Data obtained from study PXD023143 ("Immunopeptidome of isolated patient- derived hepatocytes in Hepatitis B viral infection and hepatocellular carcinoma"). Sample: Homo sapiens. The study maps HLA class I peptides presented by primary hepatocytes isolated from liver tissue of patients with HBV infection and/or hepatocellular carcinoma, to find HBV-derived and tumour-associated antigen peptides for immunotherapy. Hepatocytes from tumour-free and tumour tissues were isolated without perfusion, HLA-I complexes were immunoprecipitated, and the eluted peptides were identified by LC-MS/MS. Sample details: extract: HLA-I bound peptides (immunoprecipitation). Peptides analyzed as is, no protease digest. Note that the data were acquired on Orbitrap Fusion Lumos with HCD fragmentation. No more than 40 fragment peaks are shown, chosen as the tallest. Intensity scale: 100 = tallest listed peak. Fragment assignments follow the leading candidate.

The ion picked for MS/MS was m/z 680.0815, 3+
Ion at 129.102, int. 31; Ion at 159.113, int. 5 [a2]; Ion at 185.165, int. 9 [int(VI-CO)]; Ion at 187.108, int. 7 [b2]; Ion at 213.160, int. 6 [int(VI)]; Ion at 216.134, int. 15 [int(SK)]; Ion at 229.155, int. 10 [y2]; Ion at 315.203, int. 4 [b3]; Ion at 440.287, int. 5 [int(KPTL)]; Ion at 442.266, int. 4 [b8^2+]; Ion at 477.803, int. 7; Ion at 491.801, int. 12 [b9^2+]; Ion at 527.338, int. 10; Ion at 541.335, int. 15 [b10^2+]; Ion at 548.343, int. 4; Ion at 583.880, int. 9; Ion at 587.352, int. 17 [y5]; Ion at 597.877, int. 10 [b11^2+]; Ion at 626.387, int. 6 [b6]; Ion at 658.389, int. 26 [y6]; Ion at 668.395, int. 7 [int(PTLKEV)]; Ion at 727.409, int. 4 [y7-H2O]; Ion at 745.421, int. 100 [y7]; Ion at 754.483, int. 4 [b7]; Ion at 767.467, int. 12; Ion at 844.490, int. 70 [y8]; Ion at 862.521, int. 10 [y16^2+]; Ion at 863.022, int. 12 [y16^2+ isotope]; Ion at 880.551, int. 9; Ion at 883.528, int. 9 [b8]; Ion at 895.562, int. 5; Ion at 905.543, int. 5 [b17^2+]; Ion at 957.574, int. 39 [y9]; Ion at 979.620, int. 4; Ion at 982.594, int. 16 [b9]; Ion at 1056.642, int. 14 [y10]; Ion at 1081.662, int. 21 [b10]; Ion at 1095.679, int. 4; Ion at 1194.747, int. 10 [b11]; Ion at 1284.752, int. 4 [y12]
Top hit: VSKPTLKEVVIVSATRTPI
ID confidence: secure
Other contenders: none
PTMs: none
Formula: C92H164N24O27
Calculated monoisotopic mass: 2037.2198 Da
Precursor mass error: +1.4 ppm
Matched intensity: 84%
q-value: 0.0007
Source protein: Acetyl-CoA acetyltransferase, mitochondrial (ACAT1, P24752)
Protein positions: 34-52
Neutral mass: 2037.223 Da